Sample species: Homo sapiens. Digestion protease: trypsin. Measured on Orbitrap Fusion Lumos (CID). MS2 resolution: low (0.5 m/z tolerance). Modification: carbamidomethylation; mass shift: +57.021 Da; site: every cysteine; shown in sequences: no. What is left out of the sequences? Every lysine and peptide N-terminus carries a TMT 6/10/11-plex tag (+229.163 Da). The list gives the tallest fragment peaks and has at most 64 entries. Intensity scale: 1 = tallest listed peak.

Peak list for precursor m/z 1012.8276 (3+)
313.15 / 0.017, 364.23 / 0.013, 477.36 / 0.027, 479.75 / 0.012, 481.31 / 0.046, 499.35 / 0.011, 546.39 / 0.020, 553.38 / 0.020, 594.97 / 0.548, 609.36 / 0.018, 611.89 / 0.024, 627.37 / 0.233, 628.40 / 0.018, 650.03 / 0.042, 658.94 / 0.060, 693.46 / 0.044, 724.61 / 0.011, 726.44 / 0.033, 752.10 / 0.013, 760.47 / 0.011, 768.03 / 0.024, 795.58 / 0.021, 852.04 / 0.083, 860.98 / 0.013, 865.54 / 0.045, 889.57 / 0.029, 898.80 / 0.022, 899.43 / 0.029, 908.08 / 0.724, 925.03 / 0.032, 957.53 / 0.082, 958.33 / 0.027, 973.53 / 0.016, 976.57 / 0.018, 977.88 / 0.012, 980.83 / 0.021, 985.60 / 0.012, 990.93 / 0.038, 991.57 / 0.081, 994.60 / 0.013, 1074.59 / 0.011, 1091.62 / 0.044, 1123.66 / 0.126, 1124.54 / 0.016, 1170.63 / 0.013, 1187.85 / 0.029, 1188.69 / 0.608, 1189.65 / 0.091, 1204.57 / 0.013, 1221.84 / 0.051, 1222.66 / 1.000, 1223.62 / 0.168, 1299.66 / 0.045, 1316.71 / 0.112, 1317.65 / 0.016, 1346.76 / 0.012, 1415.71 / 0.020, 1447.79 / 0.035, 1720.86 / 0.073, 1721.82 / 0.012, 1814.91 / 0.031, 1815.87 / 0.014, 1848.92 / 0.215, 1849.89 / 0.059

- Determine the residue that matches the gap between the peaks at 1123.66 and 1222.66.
  That is a gap of 99.00, so it matches valine (V) (residue mass 99.07).

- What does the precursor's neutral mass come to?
  The neutral mass is 3035.461 Da, from (m/z − 1.00728) × 3.

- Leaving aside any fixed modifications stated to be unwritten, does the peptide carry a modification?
  No, there is none to report.

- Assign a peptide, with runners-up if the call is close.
  SEGQEESFVPQSSVQPPEGDSETK
Certainty: near certain

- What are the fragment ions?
  477.36,y2
594.97,y9++
611.89,b9++
658.94,y10++
693.46,y4
760.47,b5
768.03,b12++
795.58,y13++
852.04,b14-H2O++
865.54,y6
889.57,b6
908.08,y15++
925.03,b15++
957.53,y16++
994.60,y7
1091.62,y8
1123.66,b8
1124.54,b8 iso1
1188.69,y9
1189.65,y9 iso1
1222.66,b9
1223.62,b9 iso1
1299.66,y10-NH3
1316.71,y10
1317.65,y10 iso1
1447.79,b11
1720.86,b14
1721.82,b14 iso1
1814.91,y15
1815.87,y15 iso1
1848.92,b15
1849.89,b15 iso1

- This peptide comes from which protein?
  DDB1- and CUL4-associated factor 6 (DCAF6, Q58WW2), residues 515 to 538.

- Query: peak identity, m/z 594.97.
  The ion at m/z 594.97 is y9++, corresponding to the last 9 residues (PPEGDSETK), charge 2+.